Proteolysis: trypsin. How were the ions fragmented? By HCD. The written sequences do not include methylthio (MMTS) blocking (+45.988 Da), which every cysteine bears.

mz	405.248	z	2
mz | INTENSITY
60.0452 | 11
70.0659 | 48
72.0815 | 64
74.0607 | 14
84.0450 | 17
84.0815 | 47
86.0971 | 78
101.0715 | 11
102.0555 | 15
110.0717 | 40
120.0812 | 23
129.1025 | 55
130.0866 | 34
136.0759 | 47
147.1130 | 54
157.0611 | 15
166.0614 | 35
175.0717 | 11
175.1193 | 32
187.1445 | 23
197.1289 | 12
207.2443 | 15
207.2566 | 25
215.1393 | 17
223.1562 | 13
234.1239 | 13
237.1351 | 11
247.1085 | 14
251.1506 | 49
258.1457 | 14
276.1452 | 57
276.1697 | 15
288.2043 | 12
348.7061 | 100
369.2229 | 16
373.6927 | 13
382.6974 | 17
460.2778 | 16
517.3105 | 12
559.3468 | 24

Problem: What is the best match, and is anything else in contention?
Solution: IHVALEK - near certain

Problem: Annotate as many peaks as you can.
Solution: 72.0815 [immonium V] | 84.0450 [immonium E-H2O] | 84.0815 [immonium K-NH3] | 86.0971 [immonium L/I] | 102.0555 [immonium E] | 110.0717 [immonium H] | 129.1025 [y1-H2O] | 130.0866 [y1-NH3] | 147.1130 [y1] | 223.1562 [a2] | 237.1351 [internal-HV] | 251.1506 [b2] | 258.1457 [y2-H2O] | 348.7061 [y6(2+)] | 460.2778 [y4] | 559.3468 [y5]

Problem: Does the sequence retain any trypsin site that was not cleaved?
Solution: Zero missed sites.